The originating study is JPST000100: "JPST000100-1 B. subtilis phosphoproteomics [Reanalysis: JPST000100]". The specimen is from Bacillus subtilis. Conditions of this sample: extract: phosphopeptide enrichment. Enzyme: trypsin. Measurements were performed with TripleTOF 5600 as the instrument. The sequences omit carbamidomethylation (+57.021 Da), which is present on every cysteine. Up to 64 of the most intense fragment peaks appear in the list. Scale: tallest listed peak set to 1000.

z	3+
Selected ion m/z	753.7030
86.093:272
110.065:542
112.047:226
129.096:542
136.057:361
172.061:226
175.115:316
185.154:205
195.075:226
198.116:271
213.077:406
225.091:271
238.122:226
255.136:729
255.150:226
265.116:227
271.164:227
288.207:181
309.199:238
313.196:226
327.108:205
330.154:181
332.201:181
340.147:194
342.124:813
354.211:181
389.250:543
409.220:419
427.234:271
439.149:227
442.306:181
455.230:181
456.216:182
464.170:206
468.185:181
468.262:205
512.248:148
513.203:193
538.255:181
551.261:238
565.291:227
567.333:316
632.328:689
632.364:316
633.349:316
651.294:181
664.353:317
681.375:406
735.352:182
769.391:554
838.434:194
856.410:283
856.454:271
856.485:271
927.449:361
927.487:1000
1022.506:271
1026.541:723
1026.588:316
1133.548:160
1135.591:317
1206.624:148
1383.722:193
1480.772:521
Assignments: y2+ (288.207), y3+ (389.250), y6+ (632.328), y7+ (769.391), y8+ (856.410), y9+ (927.449), y10+ (1026.541), y9-H2O++ (455.230), y16-H2O++ (838.434), b5-H3PO4+ (468.262), b6-H3PO4+ (567.333), b7-H3PO4+ (681.375), b10-H3PO4+ (1022.506), b11-H3PO4+ (1135.591)
Rank 1: S(ph)KGNVVNPDEIVASHGADTLR (confidence 0.99)
Molecular formula: C91H152N29O36P; Calculated mass: 2258.0692 Da; Backbone bonds with an ion: 7 of 20; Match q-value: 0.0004; Protein match: Leucine--tRNA ligase (leuS, P36430); Residues: 580-600; Protein's organism: Bacillus subtilis; Stretches of unproven order: S1-I11, G16-D18, L20-R21